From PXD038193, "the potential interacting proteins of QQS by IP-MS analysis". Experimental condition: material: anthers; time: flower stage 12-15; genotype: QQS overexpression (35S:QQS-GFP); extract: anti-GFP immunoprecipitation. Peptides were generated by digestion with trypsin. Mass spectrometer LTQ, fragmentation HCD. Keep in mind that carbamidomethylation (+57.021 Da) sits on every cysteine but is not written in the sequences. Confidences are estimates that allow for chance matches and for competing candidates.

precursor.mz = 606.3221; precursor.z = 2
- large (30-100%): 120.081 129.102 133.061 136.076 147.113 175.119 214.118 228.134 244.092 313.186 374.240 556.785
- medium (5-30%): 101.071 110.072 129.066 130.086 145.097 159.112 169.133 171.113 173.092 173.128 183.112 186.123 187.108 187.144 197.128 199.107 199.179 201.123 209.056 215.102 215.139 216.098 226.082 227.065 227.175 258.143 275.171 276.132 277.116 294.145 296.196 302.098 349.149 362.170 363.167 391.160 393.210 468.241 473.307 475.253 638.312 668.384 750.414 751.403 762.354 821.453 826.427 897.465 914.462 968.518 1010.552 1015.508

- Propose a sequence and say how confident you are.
  VPTYLYGAAEK (prob. 0.99)

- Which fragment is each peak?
  129.102: y1-H2O, 130.086: y1-NH3, 136.076: imm Y, 147.113: y1, 169.133: a2, 197.128: b2, 258.143: y2-H2O, 362.170: int. PTY, 363.167: int. YGAA, 475.253: y5, 556.785: y10++, 638.312: y6, 751.403: y7, 914.462: y8, 1015.508: y9

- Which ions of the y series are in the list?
  y1, y5, y6, y7, y8, y9 and y10.

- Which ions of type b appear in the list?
  b2.

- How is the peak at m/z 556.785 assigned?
  m/z 556.785: y10++, the last 10 residues (PTYLYGAAEK), charge 2+.

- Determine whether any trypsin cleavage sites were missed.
  None present.